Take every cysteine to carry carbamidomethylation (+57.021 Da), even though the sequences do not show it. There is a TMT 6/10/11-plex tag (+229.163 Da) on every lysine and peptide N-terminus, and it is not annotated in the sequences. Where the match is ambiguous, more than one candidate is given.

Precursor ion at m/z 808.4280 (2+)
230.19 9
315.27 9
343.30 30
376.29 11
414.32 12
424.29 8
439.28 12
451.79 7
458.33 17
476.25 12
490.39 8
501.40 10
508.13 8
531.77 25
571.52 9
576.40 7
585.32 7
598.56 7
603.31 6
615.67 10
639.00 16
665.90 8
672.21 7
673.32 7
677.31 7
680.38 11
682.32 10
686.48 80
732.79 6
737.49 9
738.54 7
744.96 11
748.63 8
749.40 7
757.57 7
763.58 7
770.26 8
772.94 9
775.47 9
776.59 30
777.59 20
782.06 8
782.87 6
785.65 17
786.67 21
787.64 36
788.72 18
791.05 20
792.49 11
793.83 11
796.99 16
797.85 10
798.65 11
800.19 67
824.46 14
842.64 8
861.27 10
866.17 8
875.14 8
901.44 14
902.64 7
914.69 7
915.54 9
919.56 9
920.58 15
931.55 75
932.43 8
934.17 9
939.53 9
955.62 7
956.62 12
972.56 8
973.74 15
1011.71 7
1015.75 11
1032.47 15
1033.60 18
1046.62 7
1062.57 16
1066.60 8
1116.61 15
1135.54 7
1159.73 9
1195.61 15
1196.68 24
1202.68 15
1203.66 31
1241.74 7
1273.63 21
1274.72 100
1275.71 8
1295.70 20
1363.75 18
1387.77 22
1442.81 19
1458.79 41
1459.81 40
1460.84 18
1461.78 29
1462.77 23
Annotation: 315.27: a1; 343.30: b1; 414.32: b2; 501.40: b3; 680.38: y5-NH3; 757.57: b5-H2O; 775.47: b5; 824.46: y7-NH3; 901.44: b7-H2O; 902.64: b7-H2O isotope; 919.56: b7; 955.62: y8; 1032.47: b8; 1195.61: b9; 1202.68: y10; 1273.63: y11
ID: IASCNGSIYVFR (prob. 90%)
PTMs: only the fixed ones; Formula: C69[13C]4H115N18[15N]O20S; Calculated mass: 1614.8391 Da

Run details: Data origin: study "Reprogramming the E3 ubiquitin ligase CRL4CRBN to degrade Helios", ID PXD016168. Taxonomy: Homo sapiens. Experimental condition: run type: fraction series; strain: Jurkat; material: cells; health: T-cell acute lymphoblastic leukemia cell line; time: 4 hours; tmt channels: vehicle (DMSO) x3, ALV1 1 µM, ALV2 1 µM; fraction: 13. The sample was digested using trypsin. The peptide ions were fragmented by CID; the mass spectrometer was Orbitrap Fusion Lumos. MS2 resolution: low (0.5 m/z tolerance).